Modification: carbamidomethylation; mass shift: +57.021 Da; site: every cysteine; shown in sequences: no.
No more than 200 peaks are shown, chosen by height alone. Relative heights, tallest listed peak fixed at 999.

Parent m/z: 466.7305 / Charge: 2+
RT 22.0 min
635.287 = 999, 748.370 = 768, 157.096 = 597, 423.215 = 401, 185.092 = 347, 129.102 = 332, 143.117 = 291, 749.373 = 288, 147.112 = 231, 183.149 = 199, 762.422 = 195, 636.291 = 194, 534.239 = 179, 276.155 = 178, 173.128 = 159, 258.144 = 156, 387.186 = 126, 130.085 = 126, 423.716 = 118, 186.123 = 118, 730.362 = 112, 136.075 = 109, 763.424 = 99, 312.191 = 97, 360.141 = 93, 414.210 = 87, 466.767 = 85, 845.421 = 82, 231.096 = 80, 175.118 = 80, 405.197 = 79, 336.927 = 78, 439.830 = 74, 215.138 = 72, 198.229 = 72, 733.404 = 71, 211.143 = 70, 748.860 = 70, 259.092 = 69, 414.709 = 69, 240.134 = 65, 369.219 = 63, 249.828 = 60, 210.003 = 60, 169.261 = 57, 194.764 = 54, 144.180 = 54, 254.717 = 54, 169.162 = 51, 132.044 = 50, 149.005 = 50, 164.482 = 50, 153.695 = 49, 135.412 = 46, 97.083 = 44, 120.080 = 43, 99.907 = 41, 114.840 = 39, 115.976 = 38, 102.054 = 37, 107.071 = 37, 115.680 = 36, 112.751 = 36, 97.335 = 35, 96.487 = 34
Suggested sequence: SPLTEEEK
Chance of being right: 0.99
Modified residues: none | Formula: C39H65N9O17 | Calculated monoisotopic mass: 931.4498 Da | Precursor error: -3.6 ppm | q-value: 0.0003 | Source protein: Hypothetical lipoprotein (Fjoh_1638, A5FJF5) | Order taken from the database: none
Peak assignments: 147.112 y(1); 276.155 y(2); 405.197 y(3); 534.239 y(4); 635.287 y(5); 748.370 y(6); 845.421 y(7); 423.215 y(7)(2+); 185.092 b(2); 129.102 y(1)-H2O; 130.085 y(1)-NH3; 258.144 y(2)-H2O; 387.186 y(3)-H2O; 730.362 y(6)-H2O; 414.210 y(7)-H2O(2+); 157.096 a(2); 183.149 internal PL-CO; 211.143 internal PL; 215.138 internal LT; 231.096 internal TE; 259.092 internal EE; 312.191 internal PLT; 360.141 internal TEE; 102.054 Imm-E; 414.709 y(7)-H2O(2+)+i; 423.716 y(7)(2+)+i; 636.291 y(5)+i; 749.373 y(6)+i

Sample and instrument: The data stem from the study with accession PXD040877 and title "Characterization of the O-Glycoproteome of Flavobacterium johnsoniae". Sample origin: Flavobacterium johnsoniae UW101. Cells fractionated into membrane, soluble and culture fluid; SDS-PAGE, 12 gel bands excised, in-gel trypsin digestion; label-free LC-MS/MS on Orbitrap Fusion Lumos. The sample: strain: UW101; extract: SDS-PAGE gel bands, trypsin digest. Peptides were produced with trypsin as the protease. The mass spectrometer was Orbitrap Fusion Lumos.